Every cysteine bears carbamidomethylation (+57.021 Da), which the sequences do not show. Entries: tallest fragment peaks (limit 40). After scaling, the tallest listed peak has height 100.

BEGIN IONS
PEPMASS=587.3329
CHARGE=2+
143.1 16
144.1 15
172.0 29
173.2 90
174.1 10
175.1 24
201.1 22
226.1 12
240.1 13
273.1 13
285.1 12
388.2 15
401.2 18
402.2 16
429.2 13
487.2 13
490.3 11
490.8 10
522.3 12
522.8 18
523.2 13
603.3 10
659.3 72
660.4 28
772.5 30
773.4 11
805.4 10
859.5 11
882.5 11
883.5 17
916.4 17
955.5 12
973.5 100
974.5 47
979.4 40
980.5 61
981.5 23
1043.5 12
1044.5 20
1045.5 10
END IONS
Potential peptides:
- AESLLNSGKVR	99%
Mods: none; Theoretical neutral mass: 1172.6513 Da; Precursor error: -0.1 ppm; Measured neutral mass: 1172.651 Da
Peak annotations: 175.1 -> y1, 660.4 -> y6, 973.5 -> y9, 487.2 -> y9++, 201.1 -> b2, 401.2 -> b4, 772.5 -> b8, 882.5 -> b9-H2O, 883.5 -> b9-NH3, 173.2 -> a2, 974.5 -> y9 iso1

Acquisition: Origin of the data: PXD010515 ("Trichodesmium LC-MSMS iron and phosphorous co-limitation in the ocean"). Species of origin: Trichodesmium erythraeum IMS101. Conditions of this sample: strain: IMS101. Protease used: trypsin. The spectra were recorded on Orbitrap Fusion. Fragments were measured at unit resolution, so match them within 0.5 m/z.